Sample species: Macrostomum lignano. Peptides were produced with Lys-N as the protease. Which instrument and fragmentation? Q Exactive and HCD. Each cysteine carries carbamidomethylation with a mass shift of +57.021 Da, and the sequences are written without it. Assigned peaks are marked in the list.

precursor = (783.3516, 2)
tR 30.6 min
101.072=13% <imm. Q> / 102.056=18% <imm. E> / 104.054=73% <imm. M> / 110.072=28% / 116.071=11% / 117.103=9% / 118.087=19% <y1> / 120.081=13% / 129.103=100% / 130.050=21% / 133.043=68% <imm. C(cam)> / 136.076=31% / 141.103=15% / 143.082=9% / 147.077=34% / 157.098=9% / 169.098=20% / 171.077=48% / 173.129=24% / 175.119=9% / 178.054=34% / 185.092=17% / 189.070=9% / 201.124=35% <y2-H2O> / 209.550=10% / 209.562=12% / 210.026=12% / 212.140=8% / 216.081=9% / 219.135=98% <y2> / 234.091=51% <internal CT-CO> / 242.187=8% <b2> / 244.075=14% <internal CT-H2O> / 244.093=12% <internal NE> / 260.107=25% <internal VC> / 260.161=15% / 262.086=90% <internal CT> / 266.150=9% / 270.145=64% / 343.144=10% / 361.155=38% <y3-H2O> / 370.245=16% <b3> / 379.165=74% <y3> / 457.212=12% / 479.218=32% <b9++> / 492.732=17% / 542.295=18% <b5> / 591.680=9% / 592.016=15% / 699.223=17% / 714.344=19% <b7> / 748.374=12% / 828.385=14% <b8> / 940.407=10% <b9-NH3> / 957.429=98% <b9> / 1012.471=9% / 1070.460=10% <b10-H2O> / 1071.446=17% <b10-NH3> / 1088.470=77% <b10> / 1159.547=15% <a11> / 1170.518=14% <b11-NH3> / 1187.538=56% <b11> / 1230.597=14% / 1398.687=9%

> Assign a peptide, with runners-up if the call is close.
KLQGDGDNEMVCTV
Reliability: high, 99%

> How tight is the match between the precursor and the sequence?
Error in ppm: +1.6 (calculated m/z 783.3503).

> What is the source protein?
Cytosolic fatty-acid binding proteins domain-containing protein (BOX15_Mlig012300g1, A0A267DM55), residues 108 to 121.